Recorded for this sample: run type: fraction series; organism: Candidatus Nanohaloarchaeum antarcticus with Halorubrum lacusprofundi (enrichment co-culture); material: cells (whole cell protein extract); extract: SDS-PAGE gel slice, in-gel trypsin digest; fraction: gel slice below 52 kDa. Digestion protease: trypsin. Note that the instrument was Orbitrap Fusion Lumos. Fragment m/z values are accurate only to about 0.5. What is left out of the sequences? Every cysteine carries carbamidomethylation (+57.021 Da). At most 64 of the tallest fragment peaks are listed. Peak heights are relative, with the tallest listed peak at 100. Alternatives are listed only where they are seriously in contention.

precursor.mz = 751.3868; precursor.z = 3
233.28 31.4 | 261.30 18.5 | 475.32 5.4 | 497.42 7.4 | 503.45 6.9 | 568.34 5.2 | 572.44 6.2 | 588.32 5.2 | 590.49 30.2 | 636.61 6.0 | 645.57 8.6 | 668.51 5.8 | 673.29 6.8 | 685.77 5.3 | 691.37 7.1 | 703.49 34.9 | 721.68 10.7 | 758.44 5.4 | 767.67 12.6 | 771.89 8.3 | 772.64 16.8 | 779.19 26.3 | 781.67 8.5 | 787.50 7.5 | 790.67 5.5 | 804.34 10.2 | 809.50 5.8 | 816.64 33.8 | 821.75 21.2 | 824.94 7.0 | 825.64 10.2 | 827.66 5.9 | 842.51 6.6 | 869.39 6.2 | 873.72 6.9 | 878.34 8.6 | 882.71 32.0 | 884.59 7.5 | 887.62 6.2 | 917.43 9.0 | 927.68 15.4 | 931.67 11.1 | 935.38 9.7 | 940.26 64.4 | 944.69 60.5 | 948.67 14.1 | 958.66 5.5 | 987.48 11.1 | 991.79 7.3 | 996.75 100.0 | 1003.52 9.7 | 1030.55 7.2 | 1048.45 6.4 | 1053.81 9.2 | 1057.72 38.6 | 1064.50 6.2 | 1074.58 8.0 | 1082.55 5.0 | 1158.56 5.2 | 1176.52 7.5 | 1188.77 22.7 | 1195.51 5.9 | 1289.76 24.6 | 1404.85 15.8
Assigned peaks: 503.45 -> y4; 590.49 -> y5 +S; 703.49 -> y6 +L; 816.64 -> y7 +L; 944.69 -> y8 +Q; 1057.72 -> y9 +I; 1188.77 -> y10 +M; 1289.76 -> y11 +T; 645.57 -> y11^2; 1404.85 -> y12 +D; 767.67 -> y13^2 +E; 824.94 -> y14^2 +D; 882.71 -> y15^2 +D; 940.26 -> y16^2 +D; 996.75 -> y17^2 +L; 261.30 -> b2 +FL; 1064.50 -> b9; 1195.51 -> b10 +M; 572.44 -> y5-H2O; 927.68 -> y8-NH3; 636.61 -> y11-H2O^2; 758.44 -> y13-H2O^2; 987.48 -> y17-H2O^2; 1030.55 -> b18-H2O^2; 233.28 -> a2; 691.37 -> a6; 935.38 -> a8
Top candidate: FLLDDDEDTMIQLLSSLKR
Reliability: 99%
Mods: none | Calculated monoisotopic mass: 2251.1406 Da | Matched intensity: 66% | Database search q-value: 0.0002 | Measured neutral mass: 2251.139 Da